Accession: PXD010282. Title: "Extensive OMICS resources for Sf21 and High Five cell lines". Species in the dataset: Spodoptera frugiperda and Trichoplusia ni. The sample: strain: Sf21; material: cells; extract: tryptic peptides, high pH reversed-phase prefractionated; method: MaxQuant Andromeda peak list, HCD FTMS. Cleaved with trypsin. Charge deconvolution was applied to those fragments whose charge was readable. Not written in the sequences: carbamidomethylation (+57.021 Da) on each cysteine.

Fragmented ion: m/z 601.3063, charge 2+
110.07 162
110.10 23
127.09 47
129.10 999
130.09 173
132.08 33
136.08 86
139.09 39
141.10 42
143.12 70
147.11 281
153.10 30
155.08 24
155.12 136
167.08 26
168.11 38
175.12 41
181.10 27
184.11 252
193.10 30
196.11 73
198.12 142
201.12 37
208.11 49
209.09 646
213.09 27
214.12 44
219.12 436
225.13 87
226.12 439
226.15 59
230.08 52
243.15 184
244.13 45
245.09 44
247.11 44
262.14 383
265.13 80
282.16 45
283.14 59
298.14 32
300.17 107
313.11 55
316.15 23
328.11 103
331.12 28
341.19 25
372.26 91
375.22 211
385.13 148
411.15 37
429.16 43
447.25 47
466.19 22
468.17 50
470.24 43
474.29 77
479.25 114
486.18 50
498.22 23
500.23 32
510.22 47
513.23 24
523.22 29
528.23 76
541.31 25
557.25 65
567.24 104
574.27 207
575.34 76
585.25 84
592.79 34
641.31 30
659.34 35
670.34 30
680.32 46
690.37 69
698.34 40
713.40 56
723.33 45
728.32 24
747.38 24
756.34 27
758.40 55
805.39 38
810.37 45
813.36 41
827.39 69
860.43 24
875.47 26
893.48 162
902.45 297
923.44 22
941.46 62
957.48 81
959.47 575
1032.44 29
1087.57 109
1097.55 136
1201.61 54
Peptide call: NKGPDDTVIDK [0.99]
Molecular formula: C50H84N14O20; Theoretical neutral mass: 1200.5986 Da; Mass error: -0.5 ppm; Matched intensity: 51%; Bonds covered: 10 of 10; Measured neutral mass: 1200.598 Da
Fragment ions: 129.10 is y1-H2O | 130.09 is y1-NH3 | 147.11 is y1 | 225.13 is b2-H2O | 226.12 is b2-NH3 | 243.15 is b2 | 244.13 is y2-H2O | 262.14 is y2 | 282.16 is b3-H2O | 283.14 is b3-NH3 | 298.14 is internal DTV-H2O | 300.17 is b3 | 316.15 is internal DTV | 328.11 is internal PDD | 375.22 is y3 | 385.13 is internal GPDD | 429.16 is internal PDDT | 474.29 is y4 | 528.23 is internal PDDTV | 575.34 is y5 | 592.79 is prec-NH3++ | 641.31 is internal PDDTVI | 690.37 is y6 | 728.32 is b7 | 805.39 is y7 | 810.37 is b8-NH3 | 827.39 is b8 | 902.45 is y8 | 923.44 is b9-NH3 | 941.46 is y9-H2O | 959.47 is y9 | 1087.57 is y10 | 1201.61 is prec